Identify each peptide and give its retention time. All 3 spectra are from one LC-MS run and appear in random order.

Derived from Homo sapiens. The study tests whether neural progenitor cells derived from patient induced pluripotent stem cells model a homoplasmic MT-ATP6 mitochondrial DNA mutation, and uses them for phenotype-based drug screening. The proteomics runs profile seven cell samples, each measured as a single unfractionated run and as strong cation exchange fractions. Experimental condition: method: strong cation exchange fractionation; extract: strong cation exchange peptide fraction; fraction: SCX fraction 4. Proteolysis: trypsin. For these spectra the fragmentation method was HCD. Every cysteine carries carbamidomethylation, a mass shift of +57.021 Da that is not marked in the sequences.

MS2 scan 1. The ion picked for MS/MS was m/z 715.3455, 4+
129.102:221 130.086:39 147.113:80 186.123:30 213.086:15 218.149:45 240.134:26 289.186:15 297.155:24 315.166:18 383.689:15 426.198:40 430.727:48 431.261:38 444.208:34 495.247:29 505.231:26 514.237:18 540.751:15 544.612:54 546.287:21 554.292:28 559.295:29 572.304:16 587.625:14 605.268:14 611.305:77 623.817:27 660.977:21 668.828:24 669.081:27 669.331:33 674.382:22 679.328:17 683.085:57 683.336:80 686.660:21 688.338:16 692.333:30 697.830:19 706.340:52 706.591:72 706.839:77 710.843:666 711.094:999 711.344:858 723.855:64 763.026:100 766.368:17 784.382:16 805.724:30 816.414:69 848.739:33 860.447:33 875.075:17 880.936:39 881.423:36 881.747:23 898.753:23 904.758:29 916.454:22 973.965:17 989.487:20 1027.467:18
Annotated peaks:
147.113 y1 +K
218.149 y2 +A
289.186 y3 +A
431.261 y5 +AA
546.287 y6 +D
674.382 y7 +K
860.447 y9 +GE
430.727 y9++
989.487 y10 +E
495.247 y10++
559.295 y11++ +K
623.817 y12++ +E
688.338 y13++ +E
723.855 y14++ +A
816.414 y16++ +GK
544.612 y16+++
880.936 y17++ +E
587.625 y17+++
916.454 y18++ +A
611.305 y18+++
973.965 y19++ +D
692.333 y20+++ +Q
763.026 y22+++ +PD
805.724 y23+++ +K
848.739 y24+++ +E
668.828 y25++++ +K
683.085 y26++++ +G
315.166 b3 +EGK
444.208 b4 +E
572.304 b5 +K
784.382 b7 +PD
1027.467 b9 +QD
514.237 b9++
706.839 b13++
904.758 b26+++
129.102 y1-H2O
130.086 y1-NH3
679.328 y13-H2O++
297.155 b3-H2O
426.198 b4-H2O
554.292 b5-H2O
766.368 b7-H2O
383.689 b7-H2O++
505.231 b9-H2O++
540.751 b10-H2O++
605.268 b11-H2O++
697.830 b13-H2O++
710.843 prec-H2O++++
711.094 prec-NH3++++
186.123 int. GK
213.086 int. PD
669.081 y25++++ isotope
669.331 y25++++ 2nd isotope
683.336 y26++++ isotope
711.344 prec-NH3++++ isotope
Match: EGKEKPDQDAEGKAEEKEGEKDAAAAK (prob. 99%)
Eluted at 19.4 min

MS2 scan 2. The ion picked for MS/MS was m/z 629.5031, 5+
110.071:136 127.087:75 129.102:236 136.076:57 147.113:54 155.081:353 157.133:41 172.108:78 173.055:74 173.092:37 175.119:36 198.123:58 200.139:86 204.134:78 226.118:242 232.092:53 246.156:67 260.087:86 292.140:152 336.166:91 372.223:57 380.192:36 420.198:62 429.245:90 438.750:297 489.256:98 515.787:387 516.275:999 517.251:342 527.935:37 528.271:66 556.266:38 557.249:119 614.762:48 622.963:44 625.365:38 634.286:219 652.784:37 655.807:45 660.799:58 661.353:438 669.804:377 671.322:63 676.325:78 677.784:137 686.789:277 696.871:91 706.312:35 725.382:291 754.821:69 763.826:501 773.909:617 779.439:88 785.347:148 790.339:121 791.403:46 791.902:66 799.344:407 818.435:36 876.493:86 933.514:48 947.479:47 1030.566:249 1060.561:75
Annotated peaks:
147.113 y1 +K
204.134 y2 +G
372.223 y4 +PA
429.245 y5 +G
625.365 y7 +PV
779.439 y9 +PG
876.493 y10 +P
438.750 y10++
933.514 y11 +G
1030.566 y12 +P
515.787 y12++
661.353 y15++ +PGH
696.871 y16++ +A
725.382 y17++ +G
773.909 y18++ +P
516.275 y18+++
173.055 b2 +DG
260.087 b3 +S
557.249 b12++
614.762 b13++ +N(+0.98)
686.789 b15++ +GS
763.826 b17++ +PG
799.344 b18++ +A
129.102 y1-H2O
677.784 b15-H2O++
754.821 b17-H2O++
790.339 b18-H2O++
232.092 a3
127.087 int. PG-CO
155.081 int. PG
226.118 int. PGA
292.140 int. PGH
380.192 int. PGAPG
517.251 int. PGAPGH
110.071 immonium H
Match: DGSPGGKGDRGEN(+0.98)GSPGAPGAPGHPGPPGPVGPAGK (prob. 99%)
Eluted at 27.1 min

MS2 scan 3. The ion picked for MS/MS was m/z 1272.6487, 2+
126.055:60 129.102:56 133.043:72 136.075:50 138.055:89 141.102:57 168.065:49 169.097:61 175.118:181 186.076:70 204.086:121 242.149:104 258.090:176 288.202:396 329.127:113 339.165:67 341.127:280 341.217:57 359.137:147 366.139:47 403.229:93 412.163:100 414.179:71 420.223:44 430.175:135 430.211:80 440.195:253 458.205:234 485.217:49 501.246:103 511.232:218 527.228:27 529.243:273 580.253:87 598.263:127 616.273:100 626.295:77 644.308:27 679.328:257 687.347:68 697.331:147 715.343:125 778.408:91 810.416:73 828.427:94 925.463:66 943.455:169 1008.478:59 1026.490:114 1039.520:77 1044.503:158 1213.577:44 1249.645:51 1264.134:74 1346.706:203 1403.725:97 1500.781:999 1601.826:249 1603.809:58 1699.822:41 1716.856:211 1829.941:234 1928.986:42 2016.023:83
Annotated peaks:
175.118 y1 +R
288.202 y2 +I
403.229 y3 +D
778.408 y6 +VFE
1039.520 y8 +NF
1249.645 y10 +PI
1346.706 y11 +P
1403.725 y12 +G
1500.781 y13 +P
1601.826 y14 +T
1716.856 y15 +D
1829.941 y16 +L
2016.023 y18 +SV
169.097 b2 +AP
329.127 b3 +C
430.175 b4 +T
529.243 b5 +V
616.273 b6 +S
715.343 b7 +V
828.427 b8 +L
943.455 b9 +D
1044.503 b10 +T
1699.822 y15-NH3
412.163 b4-H2O
511.232 b5-H2O
598.263 b6-H2O
697.331 b7-H2O
810.416 b8-H2O
1026.490 b10-H2O
141.102 a2
501.246 a5
687.347 a7
1264.134 prec-NH3++
258.090 int. PC
341.127 int. PCT-H2O
359.137 int. PCT
458.205 int. PCTV
644.308 int. PCTVSV
133.043 immonium C(cam)
Match: APCTVSVLDTPGPPINFVFEDIR (prob. 99%)
Eluted at 175.5 min